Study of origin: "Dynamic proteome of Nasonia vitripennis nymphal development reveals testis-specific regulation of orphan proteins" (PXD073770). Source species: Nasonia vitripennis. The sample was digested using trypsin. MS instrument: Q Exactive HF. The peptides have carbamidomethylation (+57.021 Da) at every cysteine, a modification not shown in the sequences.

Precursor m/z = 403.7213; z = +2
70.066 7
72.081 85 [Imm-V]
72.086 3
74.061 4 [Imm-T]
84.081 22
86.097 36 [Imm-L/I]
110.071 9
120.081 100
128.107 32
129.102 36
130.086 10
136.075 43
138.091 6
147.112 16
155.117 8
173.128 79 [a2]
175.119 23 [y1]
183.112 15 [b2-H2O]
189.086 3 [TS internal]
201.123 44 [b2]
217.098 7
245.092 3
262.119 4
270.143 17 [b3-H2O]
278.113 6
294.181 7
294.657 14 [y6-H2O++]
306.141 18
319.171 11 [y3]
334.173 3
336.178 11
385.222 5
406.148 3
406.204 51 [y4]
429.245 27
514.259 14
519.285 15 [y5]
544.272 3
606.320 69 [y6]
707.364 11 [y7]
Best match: VTSISGSR
Confidence in the match: 99%
Also possible: nothing close
PTMs: none | Chemical formula: C32H59N11O13 | Precursor mass error: -1.7 ppm | Matched intensity: 54% | Bond coverage: 6 of 7 | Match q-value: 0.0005 | Neutral mass: 805.428 Da | Residues the ladder does not order: G6-S7